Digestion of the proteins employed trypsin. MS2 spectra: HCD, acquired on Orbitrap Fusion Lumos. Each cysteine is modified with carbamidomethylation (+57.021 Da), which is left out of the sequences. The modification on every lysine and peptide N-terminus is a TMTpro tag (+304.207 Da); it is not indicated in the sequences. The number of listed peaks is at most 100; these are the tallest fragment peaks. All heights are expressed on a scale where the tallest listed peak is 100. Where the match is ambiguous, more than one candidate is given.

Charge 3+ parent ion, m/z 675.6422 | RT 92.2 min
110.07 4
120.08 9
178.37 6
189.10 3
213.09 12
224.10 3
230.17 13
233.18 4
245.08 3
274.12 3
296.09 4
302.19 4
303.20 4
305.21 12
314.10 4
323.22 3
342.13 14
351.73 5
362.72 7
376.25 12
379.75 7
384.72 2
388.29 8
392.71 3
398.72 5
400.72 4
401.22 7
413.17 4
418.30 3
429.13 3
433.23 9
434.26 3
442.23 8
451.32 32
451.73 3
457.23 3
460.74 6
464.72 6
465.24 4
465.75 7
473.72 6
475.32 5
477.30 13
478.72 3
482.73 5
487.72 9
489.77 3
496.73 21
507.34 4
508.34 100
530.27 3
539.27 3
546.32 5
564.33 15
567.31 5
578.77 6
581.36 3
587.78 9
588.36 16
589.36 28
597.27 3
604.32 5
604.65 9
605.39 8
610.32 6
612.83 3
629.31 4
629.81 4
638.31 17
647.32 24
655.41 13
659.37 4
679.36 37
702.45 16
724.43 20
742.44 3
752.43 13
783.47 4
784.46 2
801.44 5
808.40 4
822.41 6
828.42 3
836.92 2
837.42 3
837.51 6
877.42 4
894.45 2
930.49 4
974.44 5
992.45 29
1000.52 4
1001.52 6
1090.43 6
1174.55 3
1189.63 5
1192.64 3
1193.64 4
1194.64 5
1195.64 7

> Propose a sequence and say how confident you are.
ATSDES[Phospho]DIS[Phospho]FGK
Assignment confidence: confident

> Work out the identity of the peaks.
451.32 -> y1; 508.34 -> y2; 655.41 -> y3; 822.41 -> y4; 376.25 -> b1; 477.30 -> b2; 564.33 -> b3; 679.36 -> b4; 808.40 -> b5; 1090.43 -> b7; 724.43 -> y4-H3PO4; 362.72 -> y4-H3PO4(2+); 837.51 -> y5-H3PO4; 546.32 -> b3-H2O; 877.42 -> b6-H3PO4; 992.45 -> b7-H3PO4; 120.08 -> imm. F; 305.21 -> cleaved tag